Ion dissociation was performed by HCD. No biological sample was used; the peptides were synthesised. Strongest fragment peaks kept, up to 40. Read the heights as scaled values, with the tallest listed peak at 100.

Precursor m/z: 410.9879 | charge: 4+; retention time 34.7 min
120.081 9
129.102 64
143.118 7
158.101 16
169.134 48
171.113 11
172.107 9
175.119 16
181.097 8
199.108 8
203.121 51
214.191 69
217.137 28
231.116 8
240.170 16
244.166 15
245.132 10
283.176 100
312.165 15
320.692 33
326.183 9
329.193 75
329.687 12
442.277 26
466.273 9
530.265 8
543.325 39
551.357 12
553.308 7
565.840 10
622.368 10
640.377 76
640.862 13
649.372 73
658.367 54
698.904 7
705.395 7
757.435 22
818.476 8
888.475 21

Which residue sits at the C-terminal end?
Arginine, R.

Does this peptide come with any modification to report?
No modification to report.

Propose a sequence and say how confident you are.
LMVPREFKPTLPGR, 99%

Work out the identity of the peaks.
immonium F = 120.081 | PT-CO internal = 171.113 | y1 = 175.119 | PT-H2O internal = 181.097 | PT internal = 199.108 | MV-CO internal = 203.121 | a2 = 217.137 | MV internal = 231.116 | b2 = 245.132 | y3-NH3 = 312.165 | y6++ = 320.692 | y3 = 329.193 | y4 = 442.277 | y12+++ = 466.273 | y5 = 543.325 | y6-H2O = 622.368 | y6 = 640.377 | y11-NH3++ = 640.862 | y11++ = 649.372 | PREFK internal = 658.367 | y12++ = 698.904

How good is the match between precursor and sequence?
Expected m/z 410.9881; deviation -0.4 ppm.

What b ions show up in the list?
b2.